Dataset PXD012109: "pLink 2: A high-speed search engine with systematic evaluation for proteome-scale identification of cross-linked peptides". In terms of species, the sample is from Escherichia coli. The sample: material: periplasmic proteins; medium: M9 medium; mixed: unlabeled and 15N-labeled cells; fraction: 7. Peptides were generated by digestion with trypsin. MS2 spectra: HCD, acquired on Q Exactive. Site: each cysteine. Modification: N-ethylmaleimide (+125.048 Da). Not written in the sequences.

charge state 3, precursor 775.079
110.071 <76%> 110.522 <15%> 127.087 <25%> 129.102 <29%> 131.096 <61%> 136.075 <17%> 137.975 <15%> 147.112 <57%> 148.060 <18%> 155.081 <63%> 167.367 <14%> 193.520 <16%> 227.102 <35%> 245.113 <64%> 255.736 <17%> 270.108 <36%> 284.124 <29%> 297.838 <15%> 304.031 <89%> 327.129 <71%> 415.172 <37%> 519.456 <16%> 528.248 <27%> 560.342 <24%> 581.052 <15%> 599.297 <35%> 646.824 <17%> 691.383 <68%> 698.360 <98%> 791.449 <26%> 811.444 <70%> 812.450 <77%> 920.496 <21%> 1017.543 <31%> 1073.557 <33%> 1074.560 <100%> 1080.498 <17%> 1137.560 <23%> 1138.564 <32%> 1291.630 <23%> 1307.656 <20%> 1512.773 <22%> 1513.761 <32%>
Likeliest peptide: NYHIAVLPGDGIGPEVMTQALK 0.99
PTMs: none
Formula: C104H167N27O31S
Calculated monoisotopic mass: 2322.2042 Da
Matched intensity: 49%
Backbone bonds with an ion: 11 of 21
Observed mass: 2322.215 Da
Order not fixed by the main ion series: N1-H3, P8-G11, P14-V16, T18-L21
Assignments: imm H 110.071, y1-18 129.102, imm Y 136.075, y1 147.112, internal-PGD 270.108, internal-GPE 284.124, internal-PGDG 327.129, b3 415.172, b4 528.248, y5 560.342, b5 599.297, y6 691.383, b6 698.360, b7 811.444, y10 1073.557, b11 1137.560, b11 iso1 1138.564, b13 1307.656, y15 1512.773